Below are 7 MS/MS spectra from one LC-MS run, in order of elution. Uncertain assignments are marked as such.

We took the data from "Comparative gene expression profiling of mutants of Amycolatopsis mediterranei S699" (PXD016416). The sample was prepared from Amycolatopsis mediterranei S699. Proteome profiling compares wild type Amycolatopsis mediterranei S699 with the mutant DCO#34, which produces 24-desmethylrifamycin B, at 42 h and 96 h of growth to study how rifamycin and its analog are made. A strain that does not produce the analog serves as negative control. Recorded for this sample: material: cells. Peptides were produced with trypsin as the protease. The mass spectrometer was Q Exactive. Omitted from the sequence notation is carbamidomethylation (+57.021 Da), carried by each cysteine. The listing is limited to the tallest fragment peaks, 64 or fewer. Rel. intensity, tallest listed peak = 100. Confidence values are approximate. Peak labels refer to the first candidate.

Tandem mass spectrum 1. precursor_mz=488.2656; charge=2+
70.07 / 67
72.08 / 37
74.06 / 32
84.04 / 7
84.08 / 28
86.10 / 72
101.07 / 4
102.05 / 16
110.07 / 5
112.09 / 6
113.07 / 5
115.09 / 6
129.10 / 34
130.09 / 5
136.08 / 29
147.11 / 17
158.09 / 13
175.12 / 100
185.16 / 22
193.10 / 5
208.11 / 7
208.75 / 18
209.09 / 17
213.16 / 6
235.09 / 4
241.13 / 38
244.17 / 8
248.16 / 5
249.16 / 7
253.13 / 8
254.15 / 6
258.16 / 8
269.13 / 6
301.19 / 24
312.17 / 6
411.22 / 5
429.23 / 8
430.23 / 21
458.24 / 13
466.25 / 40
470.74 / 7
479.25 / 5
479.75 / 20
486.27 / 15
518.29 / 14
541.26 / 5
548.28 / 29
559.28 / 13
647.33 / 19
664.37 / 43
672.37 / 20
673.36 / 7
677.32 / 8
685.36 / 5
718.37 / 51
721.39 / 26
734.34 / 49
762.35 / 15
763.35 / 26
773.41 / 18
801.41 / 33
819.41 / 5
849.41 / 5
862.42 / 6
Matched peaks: y1 +R 175.12; y4 +TLE 518.29; y5 +E 647.33; y6 +A 718.37; b2 +TR 258.16; b4 +AE 458.24; b5 +T 559.28; b6 +L 672.37; b7 +E 801.41; y1-NH3 158.09; y7-NH3 2+ 429.23; b2-NH3 241.13; b3-NH3 312.17; a1 74.06; a7 773.41; parent-NH3 2+ 479.75; imm. E-H2O 84.04; imm. L/I 86.10; imm. E 102.05; imm. R-NH3 112.09
Proposed peptide: TRAETLER
Assignment confidence: confident
Also possible: -
Monoisotopic mass: 974.5145 Da | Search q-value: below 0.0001
Probable second peptide in the scan: YIRDEGPK [z=2] - y1 147.11; y2 244.17; y3 301.19; y4 430.23; b4 548.28; b5 677.32; b6 734.34

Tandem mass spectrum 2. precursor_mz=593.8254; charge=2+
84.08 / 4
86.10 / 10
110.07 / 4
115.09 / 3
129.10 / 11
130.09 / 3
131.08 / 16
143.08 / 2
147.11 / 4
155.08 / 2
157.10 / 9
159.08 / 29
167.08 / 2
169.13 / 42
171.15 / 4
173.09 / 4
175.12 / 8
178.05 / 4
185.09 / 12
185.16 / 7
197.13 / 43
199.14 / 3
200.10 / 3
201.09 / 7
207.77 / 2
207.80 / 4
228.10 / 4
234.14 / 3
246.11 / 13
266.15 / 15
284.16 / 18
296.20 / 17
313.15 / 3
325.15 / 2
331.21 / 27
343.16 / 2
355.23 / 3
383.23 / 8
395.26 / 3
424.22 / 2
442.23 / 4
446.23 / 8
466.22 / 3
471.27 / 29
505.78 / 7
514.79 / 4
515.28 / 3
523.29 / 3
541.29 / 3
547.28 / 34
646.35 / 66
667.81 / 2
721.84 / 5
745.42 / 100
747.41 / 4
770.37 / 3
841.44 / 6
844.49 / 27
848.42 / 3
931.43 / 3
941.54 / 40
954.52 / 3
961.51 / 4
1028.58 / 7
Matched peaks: y1 +R 175.12; y3 +GV 331.21; y4 +D 446.23; y5 +T 547.28; y6 +V 646.35; y7 +V 745.42; y8 +V 844.49; y9 +P 941.54; y9 2+ 471.27; y10 2+ +S 514.79; b2 +SA 159.08; b3 +S 246.11; b4 +P 343.16; b5 +V 442.23; b6 +V 541.29; y10-H2O 2+ 505.78; b3-H2O 228.10; b4-H2O 325.15; b5-H2O 424.22; b6-H2O 523.29; a2 131.08; int GV-CO 129.10; int GV 157.10; int SP-H2O 167.08; int PV-CO 169.13; int VV-CO 171.15; int SP 185.09; int PV 197.13; int VV 199.14; int SPV-H2O 266.15; int SPV 284.16; int PVV 296.20; int SPVV 383.23; int PVVV 395.26
Proposed peptide: SASPVVVTDGVR
Assignment confidence: confident
Also possible: -
Monoisotopic mass: 1185.6354 Da | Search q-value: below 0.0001

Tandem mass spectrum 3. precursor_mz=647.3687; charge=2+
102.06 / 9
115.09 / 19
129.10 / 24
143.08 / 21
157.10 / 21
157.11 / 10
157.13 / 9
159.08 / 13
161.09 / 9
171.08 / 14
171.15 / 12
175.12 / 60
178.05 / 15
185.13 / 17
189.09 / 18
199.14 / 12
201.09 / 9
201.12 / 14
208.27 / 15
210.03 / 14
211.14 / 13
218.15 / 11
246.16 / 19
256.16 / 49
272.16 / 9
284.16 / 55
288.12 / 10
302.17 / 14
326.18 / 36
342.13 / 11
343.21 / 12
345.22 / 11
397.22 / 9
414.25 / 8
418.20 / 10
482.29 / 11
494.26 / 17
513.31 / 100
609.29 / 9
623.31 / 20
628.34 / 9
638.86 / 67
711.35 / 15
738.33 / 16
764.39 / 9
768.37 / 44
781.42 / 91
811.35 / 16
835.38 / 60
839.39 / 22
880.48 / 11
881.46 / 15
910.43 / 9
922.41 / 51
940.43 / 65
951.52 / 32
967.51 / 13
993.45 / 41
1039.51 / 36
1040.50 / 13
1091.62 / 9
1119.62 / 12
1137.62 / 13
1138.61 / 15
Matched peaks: y1 +R 175.12; y2 +A 246.16; y3 +P 343.21; y4 +A 414.25; y5 +V 513.31; y6 +D 628.34; y9 +PLE 967.51; y11 +GL 1137.62; b7 781.42; b8 +V 880.48; b9 +A 951.52; b11 +PA 1119.62; y1-H2O 157.11; y3-NH3 326.18; y4-NH3 397.22; b7-NH3 764.39; a11 1091.62; parent-NH3 2+ 638.86; imm. E 102.06
Proposed peptide: RGLPLEDVAPAR
Assignment confidence: confident
Also possible: -
Monoisotopic mass: 1292.7201 Da | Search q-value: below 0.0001
Probable second peptide in the scan: GVVVTTDYDVAR [z=2] - b2 157.10; b3 256.16; y3 345.22; y5 623.31; y7 839.39; y8 940.43; y9 1039.51

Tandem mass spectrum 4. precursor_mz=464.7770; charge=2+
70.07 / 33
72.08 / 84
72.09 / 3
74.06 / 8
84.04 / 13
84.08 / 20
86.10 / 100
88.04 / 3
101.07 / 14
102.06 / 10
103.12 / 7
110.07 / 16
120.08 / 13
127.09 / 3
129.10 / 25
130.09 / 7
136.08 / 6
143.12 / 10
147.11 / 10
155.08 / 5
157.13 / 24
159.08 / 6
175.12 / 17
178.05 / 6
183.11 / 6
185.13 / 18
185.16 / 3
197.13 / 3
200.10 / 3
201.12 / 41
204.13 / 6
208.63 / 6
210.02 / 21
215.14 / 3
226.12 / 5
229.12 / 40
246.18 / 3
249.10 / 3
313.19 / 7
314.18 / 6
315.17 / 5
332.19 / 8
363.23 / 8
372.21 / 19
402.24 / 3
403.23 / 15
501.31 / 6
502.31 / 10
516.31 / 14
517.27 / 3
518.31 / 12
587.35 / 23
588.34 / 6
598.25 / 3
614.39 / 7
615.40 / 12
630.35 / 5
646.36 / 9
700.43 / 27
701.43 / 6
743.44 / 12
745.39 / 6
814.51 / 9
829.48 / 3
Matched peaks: y1 +K 147.11; y2 +G 204.13; y3 +Q 332.19; y4 +A 403.23; y5 +L 516.31; y6 +A 587.35; y7 +I 700.43; y8 +E 829.48; b2 +VE 229.12; y1-H2O 129.10; y1-NH3 130.09; y3-H2O 314.18; y3-NH3 315.17; a2 201.12; int AQ 200.10; imm. V 72.08; imm. E-H2O 84.04; imm. K-NH3 84.08; imm. L/I 86.10; imm. Q 101.07; imm. E 102.06
Proposed peptide: VEIALAQGK
Assignment confidence: confident
Also possible: -
Monoisotopic mass: 927.5389 Da | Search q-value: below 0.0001
Probable second peptide in the scan: IAQLVVQR [z=2] - y1 175.12; b2 185.13; b3 313.19; y3 402.24; y4 501.31; y5 614.39

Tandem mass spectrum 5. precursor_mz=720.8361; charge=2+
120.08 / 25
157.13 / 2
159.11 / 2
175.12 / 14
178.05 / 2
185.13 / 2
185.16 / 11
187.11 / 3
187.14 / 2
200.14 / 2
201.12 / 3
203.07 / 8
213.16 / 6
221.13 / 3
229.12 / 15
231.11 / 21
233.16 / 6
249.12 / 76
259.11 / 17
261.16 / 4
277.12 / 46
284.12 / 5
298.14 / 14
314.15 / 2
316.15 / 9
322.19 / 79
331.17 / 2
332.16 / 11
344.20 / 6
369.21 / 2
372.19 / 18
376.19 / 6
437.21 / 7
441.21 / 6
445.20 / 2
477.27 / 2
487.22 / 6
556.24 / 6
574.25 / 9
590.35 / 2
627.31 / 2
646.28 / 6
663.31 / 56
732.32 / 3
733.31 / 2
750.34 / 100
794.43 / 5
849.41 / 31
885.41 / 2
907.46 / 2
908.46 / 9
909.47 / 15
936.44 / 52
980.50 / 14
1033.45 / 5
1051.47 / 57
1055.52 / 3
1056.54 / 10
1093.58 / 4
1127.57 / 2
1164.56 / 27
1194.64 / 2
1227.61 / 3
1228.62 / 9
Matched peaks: y1 +R 175.12; y2 +F 322.19; y3 +D 437.21; y5 +PE 663.31; y6 +S 750.34; y7 +V 849.41; y8 +S 936.44; y9 +D 1051.47; y10 +L 1164.56; b2 +EF 277.12; y5-NH3 646.28; y6-NH3 733.31; b2-H2O 259.11; b3-H2O 372.19; b4-H2O 487.22; b5-H2O 574.25; a2 249.12; int SV-CO 159.11; int SV 187.11; int LD-CO 201.12; int DS 203.07; int LD 229.12; int FL-CO 233.16; int FL 261.16; int LDS-H2O 298.14; int LDS 316.15; int FLD 376.19; imm. F 120.08
Proposed peptide: EFLDSVSPEDFR
Assignment confidence: confident
Also possible: -
Monoisotopic mass: 1439.6569 Da | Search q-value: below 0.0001

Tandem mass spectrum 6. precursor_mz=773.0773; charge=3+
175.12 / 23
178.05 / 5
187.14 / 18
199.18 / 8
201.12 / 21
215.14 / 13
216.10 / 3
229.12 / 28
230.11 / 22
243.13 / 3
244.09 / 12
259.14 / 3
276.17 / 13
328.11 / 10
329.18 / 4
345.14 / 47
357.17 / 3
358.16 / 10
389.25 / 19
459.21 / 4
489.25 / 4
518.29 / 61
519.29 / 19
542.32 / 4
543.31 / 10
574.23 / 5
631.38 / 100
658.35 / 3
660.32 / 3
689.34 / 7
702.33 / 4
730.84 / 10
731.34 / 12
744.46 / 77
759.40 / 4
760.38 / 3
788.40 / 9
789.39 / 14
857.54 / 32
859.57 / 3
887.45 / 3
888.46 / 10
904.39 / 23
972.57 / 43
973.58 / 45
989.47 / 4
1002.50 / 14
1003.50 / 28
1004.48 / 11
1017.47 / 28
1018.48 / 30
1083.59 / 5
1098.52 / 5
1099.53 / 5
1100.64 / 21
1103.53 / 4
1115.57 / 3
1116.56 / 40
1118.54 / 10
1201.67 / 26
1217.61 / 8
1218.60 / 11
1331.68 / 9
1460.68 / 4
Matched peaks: y1 +R 175.12; y2 +T 276.17; y3 +I 389.25; y4 +E 518.29; y5 +I 631.38; y6 +L 744.46; y7 +L 857.54; y8 +D 972.57; y9 +Q 1100.64; y10 +T 1201.67; b2 +ID 229.12; b3 +E 358.16; b4 +T 459.21; b5 +D 574.23; b6 +K 702.33; b8 +SD 904.39; b9 +L 1017.47; b10 +V 1116.56; b13 +TQD 1460.68; b13 2+ 730.84; y2-NH3 259.14; y9-NH3 1083.59; b10-H2O 1098.52; b10-NH3 1099.53; a2 201.12; a9 989.47; int IT-CO 187.14; int IT 215.14; int QD-CO 216.10; int TQ 230.11; int IE 243.13; int QD 244.09; int VTQ 329.18; int TQD 345.14; int QDL 357.17; b13 2+ isotope 731.34; y8 isotope 973.58; b9 isotope 1018.48
Proposed peptide: IDETDKSDLVTQDLLIEITR
Assignment confidence: confident
Also possible: -
Monoisotopic mass: 2316.2060 Da | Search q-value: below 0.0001

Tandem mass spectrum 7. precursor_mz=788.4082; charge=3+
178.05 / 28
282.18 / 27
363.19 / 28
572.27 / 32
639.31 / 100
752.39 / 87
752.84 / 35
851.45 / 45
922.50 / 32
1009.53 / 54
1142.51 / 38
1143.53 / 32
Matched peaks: y5 639.31; y6 +L 752.39; y7 +V 851.45; y8 +A 922.50; y9 +S 1009.53
Proposed peptide: VAGEVNDDTAAVLVSAVLFETSR
Assignment confidence: tentative
Also possible: -